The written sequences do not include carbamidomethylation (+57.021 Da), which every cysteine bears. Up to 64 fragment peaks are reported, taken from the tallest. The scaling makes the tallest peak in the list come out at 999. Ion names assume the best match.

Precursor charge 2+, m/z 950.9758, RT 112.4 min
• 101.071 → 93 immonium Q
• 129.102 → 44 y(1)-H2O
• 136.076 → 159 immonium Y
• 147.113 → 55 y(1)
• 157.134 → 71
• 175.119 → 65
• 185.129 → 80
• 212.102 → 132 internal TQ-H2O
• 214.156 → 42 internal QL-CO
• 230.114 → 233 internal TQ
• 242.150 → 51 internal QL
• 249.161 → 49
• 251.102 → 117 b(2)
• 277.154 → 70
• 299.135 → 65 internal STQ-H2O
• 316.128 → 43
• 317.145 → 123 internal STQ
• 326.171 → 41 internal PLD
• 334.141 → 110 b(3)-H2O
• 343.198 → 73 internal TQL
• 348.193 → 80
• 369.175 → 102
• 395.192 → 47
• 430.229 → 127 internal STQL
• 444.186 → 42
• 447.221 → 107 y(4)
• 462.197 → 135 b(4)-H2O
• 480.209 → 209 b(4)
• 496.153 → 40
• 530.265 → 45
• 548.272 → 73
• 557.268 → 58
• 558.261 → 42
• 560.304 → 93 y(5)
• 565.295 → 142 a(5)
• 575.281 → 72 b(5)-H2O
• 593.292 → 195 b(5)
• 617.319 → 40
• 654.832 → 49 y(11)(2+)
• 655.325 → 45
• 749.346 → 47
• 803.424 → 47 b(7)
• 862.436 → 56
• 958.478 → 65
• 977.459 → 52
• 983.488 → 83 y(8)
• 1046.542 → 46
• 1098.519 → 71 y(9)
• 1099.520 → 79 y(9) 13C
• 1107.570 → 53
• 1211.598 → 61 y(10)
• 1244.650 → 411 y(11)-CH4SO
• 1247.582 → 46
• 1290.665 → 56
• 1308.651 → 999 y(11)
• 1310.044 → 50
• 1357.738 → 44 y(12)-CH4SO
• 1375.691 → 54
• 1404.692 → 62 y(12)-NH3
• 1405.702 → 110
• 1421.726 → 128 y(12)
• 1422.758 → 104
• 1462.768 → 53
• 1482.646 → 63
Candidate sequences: {"YSTQLPLDYM[Oxidation]ILDNAK": 0.50, "YSTQLPLDYM[Oxidation]LLDNAK": 0.50}
Leucine and isoleucine cannot be told apart here.
Precursor neutral mass: 1899.937 Da

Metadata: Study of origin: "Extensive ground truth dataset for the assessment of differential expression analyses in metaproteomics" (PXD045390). Protease: trypsin. Recorded with HCD fragmentation (instrument: Orbitrap Exploris 480).